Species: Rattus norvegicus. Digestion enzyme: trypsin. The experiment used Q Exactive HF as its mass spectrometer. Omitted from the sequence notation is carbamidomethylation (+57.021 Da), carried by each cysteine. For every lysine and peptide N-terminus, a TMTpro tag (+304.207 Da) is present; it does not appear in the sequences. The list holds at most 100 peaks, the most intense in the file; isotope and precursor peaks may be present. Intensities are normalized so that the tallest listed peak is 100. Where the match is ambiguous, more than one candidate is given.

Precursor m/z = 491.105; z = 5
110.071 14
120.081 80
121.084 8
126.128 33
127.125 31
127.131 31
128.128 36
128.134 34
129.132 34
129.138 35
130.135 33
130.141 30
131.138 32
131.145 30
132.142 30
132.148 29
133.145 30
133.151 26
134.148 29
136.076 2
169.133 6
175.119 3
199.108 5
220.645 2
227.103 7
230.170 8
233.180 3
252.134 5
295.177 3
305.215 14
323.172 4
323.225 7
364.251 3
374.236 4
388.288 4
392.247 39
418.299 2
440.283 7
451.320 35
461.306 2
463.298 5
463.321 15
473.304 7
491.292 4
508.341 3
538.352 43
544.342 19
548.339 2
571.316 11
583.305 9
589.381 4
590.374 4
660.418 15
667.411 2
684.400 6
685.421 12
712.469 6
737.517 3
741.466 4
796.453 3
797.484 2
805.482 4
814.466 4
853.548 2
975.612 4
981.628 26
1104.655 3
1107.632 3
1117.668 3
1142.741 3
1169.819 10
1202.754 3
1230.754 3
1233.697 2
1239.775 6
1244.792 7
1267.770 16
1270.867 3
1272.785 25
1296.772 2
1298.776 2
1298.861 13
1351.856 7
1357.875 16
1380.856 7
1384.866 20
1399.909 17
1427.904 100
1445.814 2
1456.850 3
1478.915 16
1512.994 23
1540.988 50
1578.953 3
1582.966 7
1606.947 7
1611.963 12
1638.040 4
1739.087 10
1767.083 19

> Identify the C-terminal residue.
That is lysine (K).

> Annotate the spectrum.
1427.904	b(4)
120.081	immonium F
1540.988	b(5)
538.352	y(2)
128.128	reporter
451.320	y(1)
129.138	reporter
128.134	reporter
129.132	reporter
126.128	reporter
130.135	reporter
131.138	reporter
127.131	reporter
127.125	reporter
130.141	reporter
132.142	reporter
131.145	reporter
133.145	reporter
132.148	reporter
134.148	reporter
133.151	reporter
1512.994	a(5)
1767.083	b(7)
1399.909	a(4)
305.215	intact tag
1298.861	b(3)
685.421	y(3)
1739.087	a(7)
1169.819	b(2)
121.084	immonium F isotope
227.103	int PE
199.108	int PE-CO
1638.040	b(6)
814.466	y(4)
737.517	b(1)
796.453	y(4)-H2O
1270.867	a(3)
667.411	y(3)-H2O

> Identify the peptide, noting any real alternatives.
KKEEIPEFSK
Estimated confidence: 99%

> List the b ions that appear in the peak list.
b1, b2, b3, b4, b5, b6 and b7.

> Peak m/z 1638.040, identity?
m/z 1638.040, ion b(6), the first 6 residues (KKEEIP), charge 1+.

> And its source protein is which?
NADPH--cytochrome P450 reductase (Por, P00388), residues 47 to 56.

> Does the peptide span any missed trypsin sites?
Number missed: 2, directly after K1 and K2.